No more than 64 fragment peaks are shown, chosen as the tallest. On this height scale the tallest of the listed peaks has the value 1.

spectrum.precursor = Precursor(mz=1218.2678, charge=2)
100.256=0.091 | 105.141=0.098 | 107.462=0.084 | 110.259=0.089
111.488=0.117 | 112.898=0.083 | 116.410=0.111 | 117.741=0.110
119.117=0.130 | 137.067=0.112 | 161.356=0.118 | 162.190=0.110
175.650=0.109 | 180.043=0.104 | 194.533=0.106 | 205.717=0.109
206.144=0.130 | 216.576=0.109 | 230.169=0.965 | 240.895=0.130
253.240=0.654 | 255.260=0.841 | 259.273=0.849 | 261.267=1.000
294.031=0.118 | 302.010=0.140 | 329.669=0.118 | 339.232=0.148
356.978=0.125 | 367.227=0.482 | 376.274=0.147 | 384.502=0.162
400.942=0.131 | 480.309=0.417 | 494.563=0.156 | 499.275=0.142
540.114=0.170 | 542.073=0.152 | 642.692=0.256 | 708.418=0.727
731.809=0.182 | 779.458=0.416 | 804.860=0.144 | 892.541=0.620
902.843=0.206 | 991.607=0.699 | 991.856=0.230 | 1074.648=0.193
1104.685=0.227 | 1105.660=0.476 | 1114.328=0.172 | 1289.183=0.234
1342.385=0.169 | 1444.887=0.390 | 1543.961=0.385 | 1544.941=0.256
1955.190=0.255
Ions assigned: 376.274 y1 +K(+229.16) | 1105.660 y5 | 1543.961 y9 | 367.227 b1 +(+229.16)-H | 480.309 b2 +L | 708.418 b4 +LD | 779.458 b5 +A | 892.541 b6 +L | 991.607 b7 +V | 1104.685 b8 +L | 1444.887 b11 +LIN | 339.232 a1 | 230.169 intact tag
Interpretation: (+229.16)-HLLDALVLLINK(+229.16)EEK(+229.16)
Match confidence: almost certain, 99%
Modifications: a TMT 6/10/11-plex tag on the N-terminus, a TMT 6/10/11-plex tag on K12 and a TMT 6/10/11-plex tag on K15 | Matched intensity: 40% | Backbone bonds with an ion: 10 of 14 | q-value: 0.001 | Organism: Mytilus galloprovincialis | Measured neutral mass: 2434.521 Da | Order not shown by the fragments: L3-D4, K12-E14

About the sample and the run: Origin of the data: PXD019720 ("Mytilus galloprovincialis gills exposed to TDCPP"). Taxon: Mytilus galloprovincialis. Conditions of this sample: run type: fraction series; material: gills; mixed conditions: control, solvent control (acetone) and TDCPP 10 µg/L at 7 and 28 days; extract: high pH reversed-phase peptide fraction; fraction: fraction 8. Peptides were generated by digestion with trypsin. These spectra were measured on LTQ Orbitrap Elite.